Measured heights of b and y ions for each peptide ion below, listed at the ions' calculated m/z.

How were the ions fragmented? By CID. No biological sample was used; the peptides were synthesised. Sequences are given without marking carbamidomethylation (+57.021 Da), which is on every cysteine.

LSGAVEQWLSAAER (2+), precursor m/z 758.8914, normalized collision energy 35
258.145	2	b3
304.162	8	y2
329.182	7	b4
375.199	20	y3
428.250	15	b5
446.236	30	y4
480.749	1	y8^2
533.268	100	y5
557.293	9	b6
594.804	2	y10^2
646.352	58	y6
658.833	7	y12^2
685.352	15	b7
702.349	8	y13^2
832.431	66	y7
871.431	25	b8
960.490	53	y8
984.515	39	b9
1071.547	13	b10
1089.532	90	y9
1142.584	11	b11
1188.601	28	y10
1213.621	7	b12
1259.638	2	y11
1316.659	4	y12
1342.664	5	b13

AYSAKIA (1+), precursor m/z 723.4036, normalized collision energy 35
235.108	3	b2
322.140	2	b3
331.234	3	y3
393.177	11	b4
489.303	4	y5
521.272	22	b5
634.356	100	b6

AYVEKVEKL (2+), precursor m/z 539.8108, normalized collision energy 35
235.108	76	b2
244.658	6	y4^2
260.197	18	y2
334.176	22	b3
389.239	12	y3
410.216	4	b7^2
422.761	88	y7^2
463.219	12	b4
474.263	52	b8^2
488.308	26	y4
504.292	56	y8^2
591.314	10	b5
616.403	36	y5
690.382	14	b6
745.445	72	y6
819.425	48	b7
844.514	100	y7
947.520	8	b8

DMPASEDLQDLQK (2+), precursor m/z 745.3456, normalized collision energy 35
388.255	1	y3
503.282	5	y4
622.312	100	y11^2
631.239	4	b6
687.832	1	y12^2
859.452	6	y7
987.409	3	b9
988.495	4	y8
1075.527	4	y9
1102.436	1	b10
1146.564	1	y10
1215.520	2	b11
1243.616	4	y11
1343.578	2	b12

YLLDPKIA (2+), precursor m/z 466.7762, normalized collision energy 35
203.139	2	y2
277.155	50	b2
328.703	1	y6^2
365.710	1	b6^2
385.245	2	y7^2
390.239	10	b3
422.252	9	b7^2
428.287	42	y4
505.266	21	b4
543.314	21	y5
656.398	100	y6
730.413	6	b6
769.482	2	y7
843.497	6	b7

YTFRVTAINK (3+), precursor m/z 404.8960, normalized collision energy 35
147.113	2	y1
261.156	2	y2
265.118	18	b2
273.666	2	y5^2
284.648	2	b4^2
334.182	3	b5^2
374.240	5	y3
384.706	10	b6^2
420.224	1	b7^2
445.277	9	y4
474.785	100	y8^2
476.766	2	b8^2
525.309	64	y9^2
533.788	2	b9^2
546.325	4	y5
568.288	1	b4
667.356	2	b5

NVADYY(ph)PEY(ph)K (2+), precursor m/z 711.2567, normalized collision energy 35
214.119	11	b2
285.156	9	b3
390.142	13	y2
400.183	5	b4
430.137	4	y5^2
511.669	3	y6^2
519.185	4	y3
563.246	9	b5
604.701	35	y8^2
616.238	31	y4
654.235	23	y9^2
806.276	12	b6
859.267	7	y5
903.328	2	b7
1022.331	16	y6
1032.371	7	b8
1137.358	44	y7
1208.395	100	y8
1275.401	12	b9

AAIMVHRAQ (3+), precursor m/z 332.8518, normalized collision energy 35
143.081	9	b2
305.675	2	y5^2
312.170	3	b6^2
371.195	9	y6^2
425.739	1	b8^2
427.737	100	y7^2
463.255	19	y8^2

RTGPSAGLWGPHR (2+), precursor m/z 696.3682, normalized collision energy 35
258.156	3	b2
312.178	1	y2
409.231	3	y3
411.722	2	y7^2
412.230	2	b4
466.252	5	y4
490.757	1	y9^2
492.257	4	b10^2
499.262	3	b5
539.283	3	y10^2
540.783	4	b11^2
567.794	4	y11^2
570.299	4	b6
609.312	9	b12^2
618.318	12	y12^2
627.321	3	b7
652.331	100	y5
740.405	5	b8
765.415	2	y6
822.437	3	y7
893.474	2	y8
926.484	6	b9
980.506	2	y9
983.506	8	b10
1077.559	4	y10
1080.558	2	b11
1134.580	5	y11
1217.617	25	b12
1235.628	12	y12

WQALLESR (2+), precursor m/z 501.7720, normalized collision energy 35
262.151	17	y2
315.145	36	b2
386.182	14	b3
391.194	8	y3
504.278	2	y4
612.350	4	b5
617.362	23	y5
688.399	100	y6
741.393	5	b6
816.457	5	y7

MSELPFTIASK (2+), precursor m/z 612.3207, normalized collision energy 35
219.080	6	b2
305.182	3	y3
348.122	18	b3
382.221	2	y7^2
418.266	2	y4
461.206	33	b4
503.284	2	y9^2
519.314	2	y5
546.800	3	y10^2
558.259	2	b5
666.382	2	y6
705.328	1	b6
763.435	100	y7
806.375	2	b7
876.519	15	y8
919.459	3	b8
990.496	1	b9
1005.562	16	y9
1077.529	2	b10
1092.594	10	y10

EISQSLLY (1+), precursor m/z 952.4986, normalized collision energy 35
330.166	3	b3
408.249	3	y3
458.225	4	b4
495.281	2	y4
545.257	7	b5
623.340	13	y5
658.341	47	b6
710.372	9	y6
771.425	100	b7